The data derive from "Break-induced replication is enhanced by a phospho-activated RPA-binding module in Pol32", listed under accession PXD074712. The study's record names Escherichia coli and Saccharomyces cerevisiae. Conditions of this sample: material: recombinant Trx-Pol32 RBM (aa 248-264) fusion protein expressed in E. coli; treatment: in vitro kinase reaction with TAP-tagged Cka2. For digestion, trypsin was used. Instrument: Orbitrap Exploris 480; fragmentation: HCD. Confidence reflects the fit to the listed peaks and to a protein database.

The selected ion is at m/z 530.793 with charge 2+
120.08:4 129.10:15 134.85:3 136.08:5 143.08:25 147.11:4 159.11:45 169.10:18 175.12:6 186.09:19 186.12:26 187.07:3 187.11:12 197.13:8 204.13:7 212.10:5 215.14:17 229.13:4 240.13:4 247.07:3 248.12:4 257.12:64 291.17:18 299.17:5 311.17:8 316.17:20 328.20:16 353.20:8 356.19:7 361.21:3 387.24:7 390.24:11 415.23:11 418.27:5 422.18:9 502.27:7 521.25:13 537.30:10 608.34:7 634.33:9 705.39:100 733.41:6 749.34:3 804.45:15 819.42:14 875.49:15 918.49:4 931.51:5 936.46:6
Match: AANVPAFVSGK - 0.99
Calculated monoisotopic mass: 1059.5713 Da
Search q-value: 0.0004
Annotated peaks:
120.08,F immonium
129.10,y1-H2O
143.08,b2
147.11,y1
169.10,internal PA
186.09,internal AN
186.12,y2-H2O
187.11,y2-NH3
197.13,internal VP
204.13,y2
229.13,a3
257.12,b3
291.17,y3
311.17,internal NVP
316.17,internal PAF
328.20,a4
353.20,y7++
356.19,b4
390.24,y4
415.23,internal VPAF
502.27,internal PAFVS
537.30,y5
608.34,y6
705.39,y7